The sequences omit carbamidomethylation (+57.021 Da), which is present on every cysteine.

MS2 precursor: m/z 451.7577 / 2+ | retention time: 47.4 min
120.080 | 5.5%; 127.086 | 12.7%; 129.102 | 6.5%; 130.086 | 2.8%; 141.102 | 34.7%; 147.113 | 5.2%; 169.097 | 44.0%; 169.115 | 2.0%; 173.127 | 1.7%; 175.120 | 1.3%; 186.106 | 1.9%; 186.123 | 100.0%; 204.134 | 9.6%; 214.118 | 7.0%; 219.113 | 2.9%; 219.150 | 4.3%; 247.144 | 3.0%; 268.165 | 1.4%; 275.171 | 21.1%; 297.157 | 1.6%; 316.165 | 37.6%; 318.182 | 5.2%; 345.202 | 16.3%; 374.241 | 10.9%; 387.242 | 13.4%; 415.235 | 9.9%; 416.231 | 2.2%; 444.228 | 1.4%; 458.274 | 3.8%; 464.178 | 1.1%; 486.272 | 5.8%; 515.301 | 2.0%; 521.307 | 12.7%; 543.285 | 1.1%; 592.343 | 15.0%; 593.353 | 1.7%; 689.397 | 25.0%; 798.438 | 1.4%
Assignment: NVPAFVAGK [almost certain]
Error: -1.4 ppm | Share of listed intensity explained: 89% | Bonds covered: 7 of 8 | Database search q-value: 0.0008 | Source protein: DNA-binding protein HU-alpha (hupA, A0A191W6X7) | Observed mass: 901.501 Da | Cleavage: one end was not made by the enzyme | Order not fixed by the main ion series: N1-V2
Fragment ions:
m/z 120.080: immonium F
m/z 129.102: y1-H2O
m/z 130.086: y1-NH3
m/z 141.102: internal-PA-CO
m/z 147.113: y1
m/z 169.097: internal-PA
m/z 186.123: a2
m/z 204.134: y2
m/z 214.118: b2
m/z 219.113: internal-AF
m/z 219.150: internal-FV-CO
m/z 247.144: internal-FV
m/z 268.165: internal-VPA
m/z 275.171: y3
m/z 316.165: internal-PAF
m/z 318.182: internal-AFV
m/z 345.202: y7++
m/z 374.241: y4
m/z 415.235: internal-VPAF
m/z 486.272: internal-PAFVA
m/z 521.307: y5
m/z 592.343: y6
m/z 689.397: y7

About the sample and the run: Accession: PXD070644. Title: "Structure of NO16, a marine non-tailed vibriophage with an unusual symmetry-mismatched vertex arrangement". Species in the dataset: Vibrio anguillarum and Elsinorevirus NO16. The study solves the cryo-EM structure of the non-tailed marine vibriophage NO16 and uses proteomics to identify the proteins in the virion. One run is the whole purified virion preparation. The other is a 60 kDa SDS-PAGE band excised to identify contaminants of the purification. Sample conditions: strain: NO16; material: purified virions; extract: S-Trap trypsin digestion; genome: MH730557. The proteins had been digested by trypsin. How were the spectra acquired? On Orbitrap Exploris 240, using HCD.